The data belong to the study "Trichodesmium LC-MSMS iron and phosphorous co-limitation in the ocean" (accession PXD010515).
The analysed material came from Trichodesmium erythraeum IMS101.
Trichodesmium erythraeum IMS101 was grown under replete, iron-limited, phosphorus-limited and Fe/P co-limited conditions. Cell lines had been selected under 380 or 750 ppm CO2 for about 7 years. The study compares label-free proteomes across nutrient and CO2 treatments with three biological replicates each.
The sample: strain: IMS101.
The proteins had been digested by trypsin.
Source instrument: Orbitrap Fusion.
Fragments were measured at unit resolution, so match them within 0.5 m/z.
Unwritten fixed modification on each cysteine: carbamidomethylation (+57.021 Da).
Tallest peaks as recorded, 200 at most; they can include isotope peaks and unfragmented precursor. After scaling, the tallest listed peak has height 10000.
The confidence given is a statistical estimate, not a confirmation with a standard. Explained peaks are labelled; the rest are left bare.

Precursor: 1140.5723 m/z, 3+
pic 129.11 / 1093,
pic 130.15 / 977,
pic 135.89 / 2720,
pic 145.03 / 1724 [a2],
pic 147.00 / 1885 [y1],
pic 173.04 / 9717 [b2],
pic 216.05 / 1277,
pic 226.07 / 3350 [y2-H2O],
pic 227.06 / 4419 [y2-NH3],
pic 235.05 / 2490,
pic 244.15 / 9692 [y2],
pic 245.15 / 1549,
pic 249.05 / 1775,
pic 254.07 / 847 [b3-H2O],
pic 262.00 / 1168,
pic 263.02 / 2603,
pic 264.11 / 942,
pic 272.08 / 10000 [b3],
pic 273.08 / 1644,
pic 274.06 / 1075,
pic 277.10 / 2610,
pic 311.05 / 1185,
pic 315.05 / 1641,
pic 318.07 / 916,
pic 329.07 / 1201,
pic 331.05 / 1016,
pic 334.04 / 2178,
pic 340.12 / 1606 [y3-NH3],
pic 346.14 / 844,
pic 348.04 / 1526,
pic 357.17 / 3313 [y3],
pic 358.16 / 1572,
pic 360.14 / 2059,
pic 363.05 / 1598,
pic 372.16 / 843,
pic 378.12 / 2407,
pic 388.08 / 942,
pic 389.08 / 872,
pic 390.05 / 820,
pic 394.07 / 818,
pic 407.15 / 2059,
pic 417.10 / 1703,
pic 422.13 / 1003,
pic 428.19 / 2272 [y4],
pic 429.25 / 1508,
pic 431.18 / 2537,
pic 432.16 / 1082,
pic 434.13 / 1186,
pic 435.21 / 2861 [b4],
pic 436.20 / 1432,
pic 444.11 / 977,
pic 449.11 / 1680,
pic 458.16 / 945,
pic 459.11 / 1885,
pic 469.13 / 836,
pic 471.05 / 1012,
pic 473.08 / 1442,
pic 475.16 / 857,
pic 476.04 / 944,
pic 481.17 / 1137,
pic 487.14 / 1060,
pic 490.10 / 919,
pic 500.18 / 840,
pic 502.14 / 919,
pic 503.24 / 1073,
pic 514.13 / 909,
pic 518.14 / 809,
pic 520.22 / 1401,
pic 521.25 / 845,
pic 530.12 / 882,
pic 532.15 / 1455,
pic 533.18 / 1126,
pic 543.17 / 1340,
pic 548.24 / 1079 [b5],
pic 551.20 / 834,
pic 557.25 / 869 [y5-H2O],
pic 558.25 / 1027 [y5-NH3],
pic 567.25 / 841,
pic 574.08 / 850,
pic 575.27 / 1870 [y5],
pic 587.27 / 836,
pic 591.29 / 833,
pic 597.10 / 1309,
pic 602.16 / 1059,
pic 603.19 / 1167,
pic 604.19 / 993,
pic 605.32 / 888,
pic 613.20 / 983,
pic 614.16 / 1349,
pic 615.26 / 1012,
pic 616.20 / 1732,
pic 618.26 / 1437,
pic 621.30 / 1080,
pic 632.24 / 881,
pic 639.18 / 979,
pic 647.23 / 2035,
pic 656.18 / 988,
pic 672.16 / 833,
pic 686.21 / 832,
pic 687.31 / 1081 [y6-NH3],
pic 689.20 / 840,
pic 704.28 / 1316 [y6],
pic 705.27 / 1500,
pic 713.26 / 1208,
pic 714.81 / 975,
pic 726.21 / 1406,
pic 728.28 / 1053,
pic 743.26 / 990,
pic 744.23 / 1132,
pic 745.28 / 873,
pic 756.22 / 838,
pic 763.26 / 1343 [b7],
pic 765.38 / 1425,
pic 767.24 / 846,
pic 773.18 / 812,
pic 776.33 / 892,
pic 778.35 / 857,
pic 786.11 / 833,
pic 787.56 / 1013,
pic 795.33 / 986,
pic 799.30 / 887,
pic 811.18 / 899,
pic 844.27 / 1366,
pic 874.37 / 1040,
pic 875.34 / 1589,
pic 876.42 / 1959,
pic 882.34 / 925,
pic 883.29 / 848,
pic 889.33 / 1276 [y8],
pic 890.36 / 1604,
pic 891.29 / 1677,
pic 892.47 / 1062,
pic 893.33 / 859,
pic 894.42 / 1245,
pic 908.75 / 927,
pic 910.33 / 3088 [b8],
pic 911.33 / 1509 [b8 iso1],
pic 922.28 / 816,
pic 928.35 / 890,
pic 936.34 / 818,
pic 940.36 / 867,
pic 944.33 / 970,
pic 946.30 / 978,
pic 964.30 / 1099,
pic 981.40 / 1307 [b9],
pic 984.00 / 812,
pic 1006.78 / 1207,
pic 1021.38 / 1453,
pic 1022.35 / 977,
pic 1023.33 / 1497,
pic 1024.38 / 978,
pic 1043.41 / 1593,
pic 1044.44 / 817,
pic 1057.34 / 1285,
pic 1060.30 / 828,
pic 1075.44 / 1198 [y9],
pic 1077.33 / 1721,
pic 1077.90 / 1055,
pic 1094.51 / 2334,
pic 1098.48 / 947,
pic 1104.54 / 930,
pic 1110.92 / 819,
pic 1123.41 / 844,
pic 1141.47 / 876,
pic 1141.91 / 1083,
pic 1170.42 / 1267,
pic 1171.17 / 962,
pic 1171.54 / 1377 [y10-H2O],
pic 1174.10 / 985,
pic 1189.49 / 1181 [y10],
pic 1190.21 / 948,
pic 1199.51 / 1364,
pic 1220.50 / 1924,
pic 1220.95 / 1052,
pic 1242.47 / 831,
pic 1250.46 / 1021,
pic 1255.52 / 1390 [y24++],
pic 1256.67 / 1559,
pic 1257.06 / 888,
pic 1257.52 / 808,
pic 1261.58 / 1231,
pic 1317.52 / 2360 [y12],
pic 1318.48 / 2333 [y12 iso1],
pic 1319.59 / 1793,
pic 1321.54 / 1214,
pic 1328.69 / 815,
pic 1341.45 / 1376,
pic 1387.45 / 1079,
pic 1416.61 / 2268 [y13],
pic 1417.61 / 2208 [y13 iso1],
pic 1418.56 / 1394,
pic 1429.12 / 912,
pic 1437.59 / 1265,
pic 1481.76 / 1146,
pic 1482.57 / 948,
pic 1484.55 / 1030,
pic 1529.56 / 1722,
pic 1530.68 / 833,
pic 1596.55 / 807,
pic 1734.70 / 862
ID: TAVYLTNFATGSNELGNHIVGANWGQEFALPK
Conf.: firm
Modified residues: none; Intensity explained: 29%; Bonds covered: 18 of 31; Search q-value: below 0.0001; Protein: Proline--tRNA ligase (proS, Q116D3); Location: 378-409